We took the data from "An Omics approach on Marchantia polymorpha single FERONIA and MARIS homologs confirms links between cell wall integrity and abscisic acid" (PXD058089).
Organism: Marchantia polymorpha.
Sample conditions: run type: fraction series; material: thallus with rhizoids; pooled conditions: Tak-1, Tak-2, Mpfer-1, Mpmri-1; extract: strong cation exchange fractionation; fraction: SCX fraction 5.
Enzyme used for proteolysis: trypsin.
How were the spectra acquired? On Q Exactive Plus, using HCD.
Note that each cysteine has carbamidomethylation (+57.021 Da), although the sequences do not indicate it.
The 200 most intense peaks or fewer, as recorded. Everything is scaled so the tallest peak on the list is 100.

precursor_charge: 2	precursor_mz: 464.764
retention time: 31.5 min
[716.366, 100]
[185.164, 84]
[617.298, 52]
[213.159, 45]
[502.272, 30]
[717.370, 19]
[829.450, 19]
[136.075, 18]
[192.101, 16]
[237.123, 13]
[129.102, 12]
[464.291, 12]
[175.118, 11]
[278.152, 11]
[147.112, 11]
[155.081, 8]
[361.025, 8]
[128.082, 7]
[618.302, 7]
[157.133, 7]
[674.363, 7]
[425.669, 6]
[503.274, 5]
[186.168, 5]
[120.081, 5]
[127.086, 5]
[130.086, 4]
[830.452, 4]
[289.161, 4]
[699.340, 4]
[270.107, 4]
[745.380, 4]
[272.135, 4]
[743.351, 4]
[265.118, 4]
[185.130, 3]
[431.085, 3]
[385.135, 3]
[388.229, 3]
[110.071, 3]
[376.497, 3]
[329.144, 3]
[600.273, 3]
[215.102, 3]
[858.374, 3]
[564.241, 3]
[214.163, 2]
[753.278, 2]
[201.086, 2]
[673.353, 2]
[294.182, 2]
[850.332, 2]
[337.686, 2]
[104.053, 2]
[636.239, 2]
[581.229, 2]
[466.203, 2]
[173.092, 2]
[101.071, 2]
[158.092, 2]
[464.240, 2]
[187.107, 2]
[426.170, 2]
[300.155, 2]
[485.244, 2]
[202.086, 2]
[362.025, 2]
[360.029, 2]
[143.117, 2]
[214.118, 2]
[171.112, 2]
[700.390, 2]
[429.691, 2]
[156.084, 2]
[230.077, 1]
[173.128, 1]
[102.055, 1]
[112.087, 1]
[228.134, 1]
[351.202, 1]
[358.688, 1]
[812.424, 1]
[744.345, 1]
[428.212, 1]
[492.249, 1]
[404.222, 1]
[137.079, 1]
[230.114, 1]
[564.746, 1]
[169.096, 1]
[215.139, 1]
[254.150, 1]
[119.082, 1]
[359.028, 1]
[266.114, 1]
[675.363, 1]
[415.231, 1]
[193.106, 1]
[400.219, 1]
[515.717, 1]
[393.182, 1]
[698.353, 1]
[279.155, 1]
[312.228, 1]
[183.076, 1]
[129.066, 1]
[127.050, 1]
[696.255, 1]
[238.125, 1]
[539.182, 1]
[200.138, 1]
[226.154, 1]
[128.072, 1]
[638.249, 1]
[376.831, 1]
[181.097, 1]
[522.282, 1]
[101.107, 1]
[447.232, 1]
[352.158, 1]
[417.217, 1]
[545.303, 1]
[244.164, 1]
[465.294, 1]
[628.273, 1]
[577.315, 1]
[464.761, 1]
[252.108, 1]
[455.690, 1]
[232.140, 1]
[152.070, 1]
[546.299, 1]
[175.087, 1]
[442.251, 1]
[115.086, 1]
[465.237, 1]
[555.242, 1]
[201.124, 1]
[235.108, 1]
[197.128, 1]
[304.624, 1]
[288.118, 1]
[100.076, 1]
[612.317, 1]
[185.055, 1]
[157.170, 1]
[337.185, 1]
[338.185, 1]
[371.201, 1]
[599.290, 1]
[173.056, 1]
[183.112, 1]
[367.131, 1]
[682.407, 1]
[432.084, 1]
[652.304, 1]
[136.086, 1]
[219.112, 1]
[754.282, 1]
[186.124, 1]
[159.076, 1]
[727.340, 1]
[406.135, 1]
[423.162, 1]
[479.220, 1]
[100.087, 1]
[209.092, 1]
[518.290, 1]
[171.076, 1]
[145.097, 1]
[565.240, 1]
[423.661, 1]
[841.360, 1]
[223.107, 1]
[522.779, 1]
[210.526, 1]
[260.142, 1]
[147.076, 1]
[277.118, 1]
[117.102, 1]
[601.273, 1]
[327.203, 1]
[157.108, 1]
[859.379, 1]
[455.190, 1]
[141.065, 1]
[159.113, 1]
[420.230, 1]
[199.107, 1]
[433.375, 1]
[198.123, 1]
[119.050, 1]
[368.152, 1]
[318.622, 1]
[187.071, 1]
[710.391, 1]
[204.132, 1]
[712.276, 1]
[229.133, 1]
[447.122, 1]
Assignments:
| m/z | ion |
|---|---|
| 175.118 | y1 +R |
| 289.161 | y2 +N |
| 388.229 | y3 +V |
| 502.272 | y4 +N |
| 617.298 | y5 +D |
| 716.366 | y6 +V |
| 358.688 | y6²⁺ |
| 829.450 | y7 +L |
| 415.231 | y7²⁺ |
| 213.159 | b2 +VL |
| 312.228 | b3 +V |
| 157.108 | y1-H2O |
| 158.092 | y1-NH3 |
| 272.135 | y2-NH3 |
| 371.201 | y3-NH3 |
| 485.244 | y4-NH3 |
| 599.290 | y5-H2O |
| 600.273 | y5-NH3 |
| 698.353 | y6-H2O |
| 699.340 | y6-NH3 |
| 812.424 | y7-NH3 |
| 185.164 | a2 |
| 464.761 | precursor²⁺ |
| 186.124 | internal NV-CO |
| 187.107 | internal VD-CO |
| 214.118 | internal NV |
| 215.102 | internal VD |
| 230.077 | internal DN |
| 329.144 | internal VDN |
| 428.212 | internal VDNV |
| 112.087 | imm(R-NH3) |
| 186.168 | a2+i |
| 214.163 | b2+i |
| 503.274 | y4+i |
| 601.273 | y5-NH3+i |
| 618.302 | y5+i |
| 717.370 | y6+i |
| 830.452 | y7+i |
Potential peptides:
1) VLVDNVNR [very strong]
Molecular formula: C39H69N13O13
Share of listed intensity explained: 57%
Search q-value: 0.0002
Observed mass: 927.513 Da
Stretches of unproven order: none